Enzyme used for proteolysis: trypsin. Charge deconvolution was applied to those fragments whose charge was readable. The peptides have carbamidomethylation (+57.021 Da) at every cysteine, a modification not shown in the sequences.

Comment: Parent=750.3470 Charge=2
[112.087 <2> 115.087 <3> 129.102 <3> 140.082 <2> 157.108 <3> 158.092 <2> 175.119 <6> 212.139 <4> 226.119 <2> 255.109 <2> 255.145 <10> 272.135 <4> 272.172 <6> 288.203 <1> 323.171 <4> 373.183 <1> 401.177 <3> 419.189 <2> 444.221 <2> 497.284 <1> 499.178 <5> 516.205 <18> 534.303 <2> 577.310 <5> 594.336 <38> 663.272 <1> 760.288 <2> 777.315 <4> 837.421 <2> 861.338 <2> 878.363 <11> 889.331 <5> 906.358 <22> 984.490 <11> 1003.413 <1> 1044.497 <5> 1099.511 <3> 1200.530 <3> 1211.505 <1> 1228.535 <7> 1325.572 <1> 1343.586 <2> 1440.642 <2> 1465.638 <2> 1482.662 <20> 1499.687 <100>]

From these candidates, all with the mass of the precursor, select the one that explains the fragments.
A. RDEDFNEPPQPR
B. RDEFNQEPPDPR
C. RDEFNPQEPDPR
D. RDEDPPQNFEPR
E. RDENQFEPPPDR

A
For the b and y ions, the match counts are 16 for A, 8 for B, 8 for C, 11 for D and 7 for E.

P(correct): 0.99
Identified fragments:
mz,ion
112.087,imm. R-NH3
157.108,y1-H2O
158.092,y1-NH3
175.119,y1
226.119,int PQ
255.109,b2-NH3
255.145,y2-NH3
272.135,b2
272.172,y2
323.171,int PPQ
373.183,a3
401.177,b3
497.284,y4
499.178,b4-NH3
516.205,b4
577.310,y5-NH3
594.336,y5
663.272,b5
760.288,b6-NH3
777.315,b6
837.421,y7
878.363,a7
889.331,b7-NH3
906.358,b7
984.490,y8
1003.413,b8
1099.511,y9
1211.505,b10-NH3
1325.572,b11
1343.586,y11
1499.687,precursor